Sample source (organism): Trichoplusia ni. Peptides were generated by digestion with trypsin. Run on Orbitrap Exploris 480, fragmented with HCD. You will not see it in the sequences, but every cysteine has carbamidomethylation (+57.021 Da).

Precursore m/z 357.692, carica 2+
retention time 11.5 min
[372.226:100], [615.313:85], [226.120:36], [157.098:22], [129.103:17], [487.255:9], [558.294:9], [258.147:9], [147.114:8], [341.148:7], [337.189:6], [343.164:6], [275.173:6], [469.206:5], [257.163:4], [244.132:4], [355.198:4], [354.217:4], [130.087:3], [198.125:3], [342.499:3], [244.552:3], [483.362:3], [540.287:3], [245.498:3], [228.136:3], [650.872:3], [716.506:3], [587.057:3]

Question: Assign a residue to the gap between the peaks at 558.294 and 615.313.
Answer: For a gap of 57.019, the match is glycine (G), with residue mass 57.021.

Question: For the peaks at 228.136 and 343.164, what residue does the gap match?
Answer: The match is aspartate (D): gap 115.028, residue mass 115.027.

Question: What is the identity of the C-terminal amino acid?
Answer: K, lysine.

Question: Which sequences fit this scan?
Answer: VGADPQK
ID confidence: near certain, 99%
Also possible: nothing close

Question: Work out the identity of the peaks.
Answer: 147.114 y1 | 275.173 y2 | 372.226 y3 | 487.255 y4 | 244.132 y4^2+ | 558.294 y5 | 615.313 y6 | 157.098 b2 | 228.136 b3 | 343.164 b4 | 130.087 y1-17 | 257.163 y2-18 | 258.147 y2-17 | 354.217 y3-18 | 355.198 y3-17 | 540.287 y5-18 | 129.103 a2 | 198.125 internal PQ-28 | 226.120 internal PQ | 341.148 internal DPQ

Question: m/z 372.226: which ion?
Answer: Assignment for m/z 372.226: y3, i.e. the last 3 residues (PQK), charge 1+.

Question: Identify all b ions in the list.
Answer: b2, b3 and b4.

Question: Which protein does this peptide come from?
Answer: Single-stranded DNA-binding protein, mitochondrial (LOC113508427, A0A7E5X262), residues 45 to 51.

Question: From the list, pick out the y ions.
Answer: y1, y2, y3, y4, y5 and y6.